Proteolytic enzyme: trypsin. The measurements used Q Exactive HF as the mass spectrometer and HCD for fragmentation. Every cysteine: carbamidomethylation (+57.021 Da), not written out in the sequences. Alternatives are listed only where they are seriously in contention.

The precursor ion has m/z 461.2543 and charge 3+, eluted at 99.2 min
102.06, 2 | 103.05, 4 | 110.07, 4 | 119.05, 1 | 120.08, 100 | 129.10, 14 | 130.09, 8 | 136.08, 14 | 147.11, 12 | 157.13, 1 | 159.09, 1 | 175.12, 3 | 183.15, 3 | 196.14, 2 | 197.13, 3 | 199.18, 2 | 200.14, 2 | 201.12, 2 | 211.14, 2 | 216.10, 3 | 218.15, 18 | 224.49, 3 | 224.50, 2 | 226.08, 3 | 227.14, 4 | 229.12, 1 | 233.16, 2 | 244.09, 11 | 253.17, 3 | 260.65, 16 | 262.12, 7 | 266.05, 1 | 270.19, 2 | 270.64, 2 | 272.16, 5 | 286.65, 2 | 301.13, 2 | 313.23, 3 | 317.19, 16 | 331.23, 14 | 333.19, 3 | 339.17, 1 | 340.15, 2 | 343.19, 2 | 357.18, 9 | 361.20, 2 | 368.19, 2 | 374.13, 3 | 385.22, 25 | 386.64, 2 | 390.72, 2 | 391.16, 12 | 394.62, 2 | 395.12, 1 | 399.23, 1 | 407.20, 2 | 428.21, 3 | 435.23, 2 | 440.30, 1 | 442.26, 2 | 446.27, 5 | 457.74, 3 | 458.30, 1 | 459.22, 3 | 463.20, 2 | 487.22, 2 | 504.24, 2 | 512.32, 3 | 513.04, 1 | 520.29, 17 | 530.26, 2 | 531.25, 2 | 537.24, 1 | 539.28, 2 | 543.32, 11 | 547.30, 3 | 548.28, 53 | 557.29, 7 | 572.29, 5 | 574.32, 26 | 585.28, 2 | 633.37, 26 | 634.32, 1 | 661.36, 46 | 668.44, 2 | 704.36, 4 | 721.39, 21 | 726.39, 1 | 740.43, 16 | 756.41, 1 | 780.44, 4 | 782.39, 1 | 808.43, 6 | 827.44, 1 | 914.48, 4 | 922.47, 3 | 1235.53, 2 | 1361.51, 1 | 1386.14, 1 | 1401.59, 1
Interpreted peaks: 147.11 y1 +K, 218.15 y2 +A, 331.23 y3 +L, 574.32 y5 +NE, 721.39 y6 +F, 361.20 y6++, 270.19 b2 +IR, 385.22 b3 +D, 548.28 b4 +Y, 661.36 b5 +L, 808.43 b6 +F, 922.47 b7 +N, 129.10 y1-H2O, 130.09 y1-NH3, 200.14 y2-H2O, 201.12 y2-NH3, 442.26 y4-H2O, 557.29 y5-NH3, 704.36 y6-NH3, 253.17 b2-NH3, 368.19 b3-NH3, 531.25 b4-NH3, 520.29 a4, 633.37 a5, 780.44 a6, 216.10 NE-CO internal, 226.08 NE-H2O internal, 244.09 NE internal, 262.12 FN internal, 339.17 NEL-H2O internal, 357.18 NEL internal, 391.16 FNE internal, 428.21 NELA internal, 504.24 LFNE internal, 102.06 imm E, 120.08 imm F, 136.08 imm Y
Possible peptides:
1. IRDYLFNELAK (99%)
Modified residues: none
Precursor mass error: +0.7 ppm
Explained intensity: 72%
Bond coverage: 9 of 10
Precursor neutral mass: 1380.741 Da